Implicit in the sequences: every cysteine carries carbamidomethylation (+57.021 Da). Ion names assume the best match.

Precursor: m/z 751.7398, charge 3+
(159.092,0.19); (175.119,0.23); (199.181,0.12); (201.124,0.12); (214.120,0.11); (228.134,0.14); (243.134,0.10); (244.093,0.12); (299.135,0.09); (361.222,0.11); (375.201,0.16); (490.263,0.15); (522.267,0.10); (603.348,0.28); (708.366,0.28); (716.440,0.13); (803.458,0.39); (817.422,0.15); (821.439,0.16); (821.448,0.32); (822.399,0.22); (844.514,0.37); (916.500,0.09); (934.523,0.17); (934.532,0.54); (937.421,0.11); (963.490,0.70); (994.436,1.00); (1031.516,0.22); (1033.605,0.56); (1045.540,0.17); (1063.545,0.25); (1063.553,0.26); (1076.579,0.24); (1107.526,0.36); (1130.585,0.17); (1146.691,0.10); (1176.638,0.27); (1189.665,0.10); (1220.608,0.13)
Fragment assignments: y1 (175.119) | y3 (375.201) | y4 (522.267) | y6 (822.399) | y7 (937.421) | y8 (994.436) | y9 (1107.526) | y10 (1220.608) | b6 (708.366) | b7 (821.448) | b8 (934.532) | b9 (1033.605) | b10 (1146.691) | a2 (199.181) | int(EI) (243.134) | int(NE) (244.093) | imm(W) (159.092)
Top candidate: LIHTNEILVLLGDNWFAER (prob. 99%)
Modified residues: none | Theoretical neutral mass: 2252.1954 Da | Matched intensity: 49% | Cleavages seen: 11 of 18 | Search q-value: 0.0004 | Protein: Protein phosphatase 1 regulatory subunit 19 (NEMVEDRAFT_v1g215973, A7SQU2)

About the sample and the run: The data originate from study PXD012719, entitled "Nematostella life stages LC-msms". The sample derives from Nematostella vectensis. The proteins had been digested by trypsin. Measured on Q Exactive. Fragment m/z values are singly charged equivalents where a charge could be assigned, and as recorded otherwise.